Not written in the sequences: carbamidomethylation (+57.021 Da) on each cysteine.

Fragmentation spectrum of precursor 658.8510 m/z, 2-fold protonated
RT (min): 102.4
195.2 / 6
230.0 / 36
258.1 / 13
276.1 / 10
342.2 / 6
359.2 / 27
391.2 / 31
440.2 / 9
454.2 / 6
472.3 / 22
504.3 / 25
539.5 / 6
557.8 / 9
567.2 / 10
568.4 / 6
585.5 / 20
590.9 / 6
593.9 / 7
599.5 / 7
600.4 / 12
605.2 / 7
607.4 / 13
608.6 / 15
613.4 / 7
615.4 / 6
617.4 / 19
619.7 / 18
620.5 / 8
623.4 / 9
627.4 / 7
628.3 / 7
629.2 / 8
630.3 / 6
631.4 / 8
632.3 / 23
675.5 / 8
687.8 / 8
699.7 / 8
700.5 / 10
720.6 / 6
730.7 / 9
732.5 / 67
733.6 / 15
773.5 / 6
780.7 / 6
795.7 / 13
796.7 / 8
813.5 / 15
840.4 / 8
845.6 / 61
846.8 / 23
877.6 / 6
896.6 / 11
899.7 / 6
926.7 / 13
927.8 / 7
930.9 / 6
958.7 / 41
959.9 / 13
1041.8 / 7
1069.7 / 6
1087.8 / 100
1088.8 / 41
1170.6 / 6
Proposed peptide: TQELLDILDEK, probability 0.99
PTMs: none; Chemical formula: C57H97N13O22; Cleavages seen: 10 of 10; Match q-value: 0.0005; From protein: Alpha-2-macroglobulin like 1 (A2ML1, A0A8V0ZQ48)
Fragment ions:
230.0	b2
276.1	y2
342.2	b3-NH3
359.2	b3
391.2	y3
454.2	b4-H2O
472.3	b4
504.3	y4
585.5	b5
600.4	y5-NH3
608.6	y10++
617.4	y5
700.5	b6
732.5	y6
733.6	y6 isotope
795.7	b7-H2O
813.5	b7
845.6	y7
926.7	b8
927.8	b8 isotope
958.7	y8
959.9	y8 isotope
1041.8	b9
1069.7	y9-H2O
1087.8	y9
1088.8	y9 isotope
1170.6	b10

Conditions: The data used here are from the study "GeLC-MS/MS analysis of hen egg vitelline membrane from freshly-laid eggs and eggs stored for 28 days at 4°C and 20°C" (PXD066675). Sampled organism(s): Gallus gallus. Recorded for this sample: strain: Lohmann Tradition laying hens; material: egg vitelline membrane; time: 28 days storage; treatment: storage at 20 °C. The protease used was trypsin. MS/MS acquired on LTQ Orbitrap Velos. Fragment tolerance: 0.5 m/z.